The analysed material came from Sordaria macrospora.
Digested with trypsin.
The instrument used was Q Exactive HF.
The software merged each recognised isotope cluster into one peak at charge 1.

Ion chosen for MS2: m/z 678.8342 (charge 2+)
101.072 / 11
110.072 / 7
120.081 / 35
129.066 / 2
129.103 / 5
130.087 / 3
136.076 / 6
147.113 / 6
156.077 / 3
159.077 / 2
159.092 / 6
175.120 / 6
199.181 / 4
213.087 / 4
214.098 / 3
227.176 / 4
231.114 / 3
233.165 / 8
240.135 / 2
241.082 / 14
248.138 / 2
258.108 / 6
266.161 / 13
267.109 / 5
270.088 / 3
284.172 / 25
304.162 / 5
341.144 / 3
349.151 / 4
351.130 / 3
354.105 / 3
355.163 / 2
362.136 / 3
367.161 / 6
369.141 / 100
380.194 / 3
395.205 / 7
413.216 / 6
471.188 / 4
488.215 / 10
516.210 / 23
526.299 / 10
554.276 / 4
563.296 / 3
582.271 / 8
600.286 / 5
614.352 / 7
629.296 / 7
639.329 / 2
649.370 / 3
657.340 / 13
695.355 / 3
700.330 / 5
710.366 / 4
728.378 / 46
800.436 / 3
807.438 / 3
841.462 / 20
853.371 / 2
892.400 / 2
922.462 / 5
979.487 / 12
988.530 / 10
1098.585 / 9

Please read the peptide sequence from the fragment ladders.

Given a precursor m/z of 678.8342 and a charge of 2+, the neutral mass equals 1355.654 Da.

Reading the y ions from the C-terminus, with water plus a proton (19.018) as the start:
y1 147.113: +128.095 = K
y2 284.172: +137.059 = H
y3 413.216: +129.044 = E
y4 526.299: +113.083 = L/I
y5 657.340: +131.041 = M
y6 728.378: +71.038 = A
y7 841.462: +113.084 = L/I
y8 988.530: +147.068 = F
Delta mass, final y ion to intact peptide (MH+): 368.13 = unidentified residues

b ions read from the N-terminal end; the starting point is a proton (1.007):
b? 241.082: +240.075 = unidentified residues
b? 369.141: +128.059 = Q
b? 516.210: +147.069 = F
b? 629.296: +113.086 = L/I
b? 700.330: +71.034 = A

Partial sequence: [240.075]QFLAMLEHK. Each L may be isoleucine.

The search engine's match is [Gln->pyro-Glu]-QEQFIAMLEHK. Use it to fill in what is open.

240.075 Da is [Gln->pyro-Glu]-QE, whose residues add up to 240.075.
The peptide's calculated mass is 1355.654 Da.

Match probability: 0.99
Ions assigned:
147.113,y1
284.172,y2
413.216,y3
526.299,y4
657.340,y5
728.378,y6
841.462,y7
988.530,y8
241.082,b2
369.141,b3
516.210,b4
629.296,b5
700.330,b6
129.103,y1-H2O
130.087,y1-NH3
266.161,y2-H2O
395.205,y3-H2O
639.329,y5-H2O
710.366,y6-H2O
1098.585,y9-H2O
351.130,b3-H2O
213.087,a2
341.144,a3
488.215,a4
258.108,internal EQ
267.109,internal EH
380.194,internal LEH
101.072,Q immonium
110.072,H immonium
120.081,F immonium